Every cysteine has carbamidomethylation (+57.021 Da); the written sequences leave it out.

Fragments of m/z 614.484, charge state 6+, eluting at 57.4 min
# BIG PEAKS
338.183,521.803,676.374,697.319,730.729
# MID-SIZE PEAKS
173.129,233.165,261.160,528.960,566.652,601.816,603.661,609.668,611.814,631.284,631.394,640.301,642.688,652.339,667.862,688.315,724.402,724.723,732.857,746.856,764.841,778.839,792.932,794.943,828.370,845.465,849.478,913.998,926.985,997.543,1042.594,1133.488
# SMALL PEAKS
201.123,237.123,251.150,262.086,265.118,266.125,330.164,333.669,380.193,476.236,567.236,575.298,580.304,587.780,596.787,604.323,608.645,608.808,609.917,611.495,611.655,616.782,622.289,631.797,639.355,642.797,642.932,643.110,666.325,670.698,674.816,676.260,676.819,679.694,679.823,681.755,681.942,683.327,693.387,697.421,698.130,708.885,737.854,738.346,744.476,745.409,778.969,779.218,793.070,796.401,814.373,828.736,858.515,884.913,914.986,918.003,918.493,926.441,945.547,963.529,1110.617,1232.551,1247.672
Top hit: FIFKESHDSTSNVYTVELHIGKVVLGDRGDYR
Probability: 0.99
Modified residues: none
Bonds covered: 17 of 31
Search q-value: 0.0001
Protein: Myosin-binding protein C, fast-type (Mybpc2, Q5XKE0)
Residues: 100-131
Taxon: Mus musculus
Peak annotations: TV-CO internal at 173.129, TV internal at 201.123, a2 at 233.165, YT-CO internal at 237.123, LH internal at 251.150, b2 at 261.160, YT internal at 265.118, TVE internal at 330.164, y5++ at 333.669, y2 at 338.183, ELH internal at 380.193, y8++ at 476.236, y14+++ at 528.960, y15+++ at 566.652, y10++ at 575.298, b10-H2O++ at 587.780, b10++ at 596.787, y16+++ at 609.668, parent-NH3^6 at 611.655, b11-NH3++ at 631.797, y11++ at 639.355, b11++ at 640.301, y17+++ at 642.688, y5 at 666.325, y12++ at 667.862, y18+++ at 676.374, b12-H2O++ at 688.315, b12++ at 697.319, y13++ at 724.402, y19+++ at 730.729, b13-H2O++ at 737.854, b13-NH3++ at 738.346, b13++ at 746.856, y14++ at 792.932, y15++ at 849.478, y16++ at 913.998, y17++ at 963.529

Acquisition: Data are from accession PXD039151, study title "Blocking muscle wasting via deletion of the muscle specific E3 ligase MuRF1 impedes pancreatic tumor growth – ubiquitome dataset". Species: Mus musculus. For digestion, trypsin was used. Acquisition: HCD on Orbitrap Fusion Lumos.